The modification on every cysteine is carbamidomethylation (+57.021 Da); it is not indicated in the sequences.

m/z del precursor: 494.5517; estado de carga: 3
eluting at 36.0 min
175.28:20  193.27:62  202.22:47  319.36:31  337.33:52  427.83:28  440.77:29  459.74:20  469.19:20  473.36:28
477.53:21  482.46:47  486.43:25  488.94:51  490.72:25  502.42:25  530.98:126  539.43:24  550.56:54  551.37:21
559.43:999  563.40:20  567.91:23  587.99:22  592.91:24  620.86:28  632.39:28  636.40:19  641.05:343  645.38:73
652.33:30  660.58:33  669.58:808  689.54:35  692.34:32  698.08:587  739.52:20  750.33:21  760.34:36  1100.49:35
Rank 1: SGGYGGSRDYYGSR - 99%
PTMs: none; Molecular formula: C62H88N20O23; Monoisotopic mass: 1480.6331 Da; Precursor mass error: +0.1 ppm; Share of listed intensity explained: 79%; Backbone bonds with an ion: 11 of 13; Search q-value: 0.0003; Precursor neutral mass: 1480.633 Da; Residues whose order the peaks leave open: S7-R8, G12-S13
Peak assignments: y1 at 175.28; b3 at 202.22; y3 at 319.36; y4 at 482.46; y8++ at 502.42; y9++ at 530.98; y10++ at 559.43; y11++ at 641.05; y5 at 645.38; y12++ at 669.58; y13++ at 698.08; y6 at 760.34

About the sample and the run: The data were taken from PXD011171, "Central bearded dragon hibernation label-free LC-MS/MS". Species: Pogona vitticeps. The study profiles transcriptome and proteome changes across the hibernation season in a reptile, the central bearded dragon. Brain, heart and skeletal muscle were taken from three male animals per time point; proteomics compared late hibernation with 2 months post-arousal using label-free quantification. The digest was prepared with trypsin. Which instrument? Orbitrap Fusion Lumos. Fragments were measured at unit resolution, so match them within 0.5 m/z.